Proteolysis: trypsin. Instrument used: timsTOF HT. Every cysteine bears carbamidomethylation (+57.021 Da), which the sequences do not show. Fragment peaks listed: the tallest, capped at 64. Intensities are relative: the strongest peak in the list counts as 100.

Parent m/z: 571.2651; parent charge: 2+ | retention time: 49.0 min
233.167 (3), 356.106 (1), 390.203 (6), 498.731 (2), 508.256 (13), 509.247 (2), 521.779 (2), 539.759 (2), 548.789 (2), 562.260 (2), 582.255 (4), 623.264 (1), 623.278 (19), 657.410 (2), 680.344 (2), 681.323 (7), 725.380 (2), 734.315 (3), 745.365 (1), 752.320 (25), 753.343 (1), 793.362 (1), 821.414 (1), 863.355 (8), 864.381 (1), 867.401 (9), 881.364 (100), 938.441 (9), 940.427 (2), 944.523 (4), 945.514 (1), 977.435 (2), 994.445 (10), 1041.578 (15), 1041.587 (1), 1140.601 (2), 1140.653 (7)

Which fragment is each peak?
508.256 -> y4, 623.278 -> y5 +N(+0.98), 752.320 -> y6 +E, 881.364 -> y7 +E, 994.445 -> y8 +I, 390.203 -> b3 +FIE, 734.315 -> y6-H2O, 863.355 -> y7-H2O, 233.167 -> a2, 562.260 -> precursor-H2O(2+)

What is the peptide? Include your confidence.
FIEEN(+0.98)GFER (prob. 0.99)

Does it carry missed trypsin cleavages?
Zero.

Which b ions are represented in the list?
b3.